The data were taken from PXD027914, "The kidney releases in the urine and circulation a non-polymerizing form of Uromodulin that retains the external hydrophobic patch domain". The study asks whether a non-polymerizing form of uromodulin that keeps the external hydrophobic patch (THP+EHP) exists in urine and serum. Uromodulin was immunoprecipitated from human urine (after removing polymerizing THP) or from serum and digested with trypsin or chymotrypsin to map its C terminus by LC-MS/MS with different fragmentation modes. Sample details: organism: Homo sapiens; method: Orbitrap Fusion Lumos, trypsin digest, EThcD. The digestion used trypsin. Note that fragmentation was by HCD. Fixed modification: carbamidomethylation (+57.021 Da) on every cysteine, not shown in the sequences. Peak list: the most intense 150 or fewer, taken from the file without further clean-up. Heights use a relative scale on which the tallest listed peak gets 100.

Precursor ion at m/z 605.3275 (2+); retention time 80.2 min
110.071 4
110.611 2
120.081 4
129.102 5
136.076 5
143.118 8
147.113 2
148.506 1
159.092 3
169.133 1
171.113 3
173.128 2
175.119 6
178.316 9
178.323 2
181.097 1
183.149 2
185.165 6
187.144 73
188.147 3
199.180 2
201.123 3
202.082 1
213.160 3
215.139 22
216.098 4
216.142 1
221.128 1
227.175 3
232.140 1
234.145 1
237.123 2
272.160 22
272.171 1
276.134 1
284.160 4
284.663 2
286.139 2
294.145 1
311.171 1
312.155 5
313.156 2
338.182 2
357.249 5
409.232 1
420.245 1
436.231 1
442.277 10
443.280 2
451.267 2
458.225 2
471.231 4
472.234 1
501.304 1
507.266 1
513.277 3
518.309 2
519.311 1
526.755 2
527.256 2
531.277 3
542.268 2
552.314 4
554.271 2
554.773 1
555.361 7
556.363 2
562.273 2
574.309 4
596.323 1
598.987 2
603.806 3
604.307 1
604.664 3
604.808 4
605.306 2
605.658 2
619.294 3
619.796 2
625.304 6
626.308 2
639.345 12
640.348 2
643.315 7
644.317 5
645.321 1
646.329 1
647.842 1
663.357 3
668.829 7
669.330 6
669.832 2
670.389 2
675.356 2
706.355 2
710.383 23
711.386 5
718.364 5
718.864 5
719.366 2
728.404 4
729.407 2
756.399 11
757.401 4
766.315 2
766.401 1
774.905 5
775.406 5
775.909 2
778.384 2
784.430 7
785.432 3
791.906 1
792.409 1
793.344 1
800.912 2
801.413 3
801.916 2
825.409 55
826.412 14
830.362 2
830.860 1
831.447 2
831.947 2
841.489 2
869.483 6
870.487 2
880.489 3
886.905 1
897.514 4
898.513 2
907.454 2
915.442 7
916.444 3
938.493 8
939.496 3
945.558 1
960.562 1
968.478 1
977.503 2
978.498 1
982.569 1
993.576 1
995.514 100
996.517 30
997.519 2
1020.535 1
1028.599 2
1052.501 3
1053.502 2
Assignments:
175.119: y1 +R
338.182: y2 +Y
451.267: y3 +L
552.314: y4 +T
639.345: y5 +S
710.383: y6 +A
825.409: y7 +D
938.493: y8 +I
995.514: y9 +G
215.139: b2 +TL
272.160: b3 +G
311.171: y5-H2O²⁺
977.503: y9-H2O
187.144: a2
596.323: precursor-H2O²⁺
143.118: int. LG-CO
171.113: int. LG
286.139: int. GID
136.076: Imm-Y
188.147: a2+i
216.142: b2+i
640.348: y5+i
711.386: y6+i
826.412: y7+i
939.496: y8+i
978.498: y9-H2O+i
996.517: y9+i
997.519: y9+2i
Hits:
#1 TLGIDASTLYR (almost certain)
Formula: C53H88N14O18
Calculated monoisotopic mass: 1208.6401 Da
Precursor mass error: +0.3 ppm
Bonds covered: 9 of 10
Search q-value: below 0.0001
Measured neutral mass: 1208.640 Da